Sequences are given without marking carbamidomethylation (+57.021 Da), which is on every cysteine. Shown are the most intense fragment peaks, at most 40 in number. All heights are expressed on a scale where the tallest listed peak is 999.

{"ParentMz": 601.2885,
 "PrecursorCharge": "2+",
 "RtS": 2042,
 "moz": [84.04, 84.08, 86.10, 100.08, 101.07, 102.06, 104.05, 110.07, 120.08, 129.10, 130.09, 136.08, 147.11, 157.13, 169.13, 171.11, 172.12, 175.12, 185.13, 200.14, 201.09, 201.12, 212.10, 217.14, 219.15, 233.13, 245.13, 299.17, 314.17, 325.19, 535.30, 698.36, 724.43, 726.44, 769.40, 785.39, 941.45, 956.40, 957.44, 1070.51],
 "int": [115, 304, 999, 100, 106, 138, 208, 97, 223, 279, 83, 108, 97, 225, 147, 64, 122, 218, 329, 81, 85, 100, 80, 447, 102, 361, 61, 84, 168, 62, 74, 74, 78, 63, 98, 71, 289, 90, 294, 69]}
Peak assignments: 175.12 [y1 +R]; 535.30 [y4 +NFV]; 698.36 [y5 +Y]; 769.40 [y6 +A]; 941.45 [y8 +GD]; 233.13 [a2]; 86.10 [imm(L/I)]; 104.05 [imm(M)]; 120.08 [imm(F)]; 136.08 [imm(Y)]
Assignment: M[+15.9949]IGDAYNFVR (confident)
Modifications: oxidation on M1
Matched intensity: 39%
Bonds covered: 5 of 9
Species: Pseudoramibacter alactolyticus
Order not shown by the fragments: M1-I2, G3-D4, N7-V9

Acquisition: The study covers Anaerostipes caccae and Pseudoramibacter alactolyticus. Conditions of this sample: material: cells; time: mid-exponential phase. The protease used was trypsin. Instrument: Q Exactive (fragmentation by HCD).